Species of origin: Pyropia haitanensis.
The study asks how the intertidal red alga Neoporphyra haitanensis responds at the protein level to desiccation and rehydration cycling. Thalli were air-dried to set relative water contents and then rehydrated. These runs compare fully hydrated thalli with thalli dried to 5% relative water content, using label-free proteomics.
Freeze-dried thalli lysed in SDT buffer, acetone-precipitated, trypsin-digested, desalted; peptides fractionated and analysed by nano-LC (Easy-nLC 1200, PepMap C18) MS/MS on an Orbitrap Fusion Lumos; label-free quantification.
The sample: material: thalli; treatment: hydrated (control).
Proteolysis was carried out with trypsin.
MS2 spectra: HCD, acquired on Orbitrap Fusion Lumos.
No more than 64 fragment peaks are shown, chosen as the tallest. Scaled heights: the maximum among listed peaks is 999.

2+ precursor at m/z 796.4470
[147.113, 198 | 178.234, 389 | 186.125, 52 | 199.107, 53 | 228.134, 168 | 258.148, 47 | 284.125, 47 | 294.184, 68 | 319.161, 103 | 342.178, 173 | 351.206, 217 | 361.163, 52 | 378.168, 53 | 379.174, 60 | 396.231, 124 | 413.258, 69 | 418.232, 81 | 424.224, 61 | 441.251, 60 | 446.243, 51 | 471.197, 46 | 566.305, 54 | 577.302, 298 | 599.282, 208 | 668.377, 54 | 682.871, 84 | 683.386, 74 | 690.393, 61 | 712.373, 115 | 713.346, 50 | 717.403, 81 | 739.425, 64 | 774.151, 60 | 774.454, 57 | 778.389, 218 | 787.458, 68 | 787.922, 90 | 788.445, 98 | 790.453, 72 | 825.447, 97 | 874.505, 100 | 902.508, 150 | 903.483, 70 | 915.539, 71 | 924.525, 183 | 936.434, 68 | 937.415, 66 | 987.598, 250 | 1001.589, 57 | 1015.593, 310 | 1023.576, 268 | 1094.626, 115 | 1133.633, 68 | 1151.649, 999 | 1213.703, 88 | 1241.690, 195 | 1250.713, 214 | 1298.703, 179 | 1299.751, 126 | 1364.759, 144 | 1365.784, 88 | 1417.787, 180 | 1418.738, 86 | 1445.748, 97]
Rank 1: unidentified